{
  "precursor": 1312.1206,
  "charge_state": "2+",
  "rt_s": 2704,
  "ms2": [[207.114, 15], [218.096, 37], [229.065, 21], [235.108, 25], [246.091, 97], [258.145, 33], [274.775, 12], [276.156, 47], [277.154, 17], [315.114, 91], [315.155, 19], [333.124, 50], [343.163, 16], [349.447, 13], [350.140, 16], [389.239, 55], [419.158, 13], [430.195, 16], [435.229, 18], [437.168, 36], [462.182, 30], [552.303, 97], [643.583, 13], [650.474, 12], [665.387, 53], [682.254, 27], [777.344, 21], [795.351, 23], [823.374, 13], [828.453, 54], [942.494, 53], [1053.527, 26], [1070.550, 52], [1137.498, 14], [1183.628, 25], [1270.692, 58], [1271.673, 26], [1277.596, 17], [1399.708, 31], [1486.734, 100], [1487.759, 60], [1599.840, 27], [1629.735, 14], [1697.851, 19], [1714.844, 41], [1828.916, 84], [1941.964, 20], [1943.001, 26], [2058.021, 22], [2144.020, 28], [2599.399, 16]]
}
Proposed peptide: NMSFSDINDLSESIQNYLYLEK, probability 0.99
PTMs: none
Formula: C115H175N27O41S
Calculated monoisotopic mass: 2622.2159 Da
Mass error: +4.1 ppm
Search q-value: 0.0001
Measured neutral mass: 2622.227 Da
Annotation:
276.156 → y2
389.239 → y3
552.303 → y4
665.387 → y5
828.453 → y6
942.494 → y7
1070.550 → y8
1183.628 → y9
1270.692 → y10
1399.708 → y11
1486.734 → y12
1599.840 → y13
1714.844 → y14
1828.916 → y15
1941.964 → y16
2144.020 → y18
246.091 → b2
333.124 → b3
682.254 → b6
1137.498 → b10
258.145 → y2-H2O
1053.527 → y8-NH3
1697.851 → y14-NH3
229.065 → b2-NH3
315.114 → b3-H2O
462.182 → b4-H2O
218.096 → a2
207.114 → int(SF-CO)
235.108 → int(SF)
277.154 → int(YL)
343.163 → int(DIN)
430.195 → int(SDIN)
437.168 → int(SFSD)

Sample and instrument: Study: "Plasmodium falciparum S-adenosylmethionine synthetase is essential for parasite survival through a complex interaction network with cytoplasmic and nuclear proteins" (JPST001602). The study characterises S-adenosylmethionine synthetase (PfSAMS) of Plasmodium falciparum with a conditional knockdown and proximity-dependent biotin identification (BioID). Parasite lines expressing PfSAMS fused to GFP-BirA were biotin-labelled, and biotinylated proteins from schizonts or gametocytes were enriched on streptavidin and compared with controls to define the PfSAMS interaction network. Protein digestion was performed with trypsin. Fragmentation mode: HCD.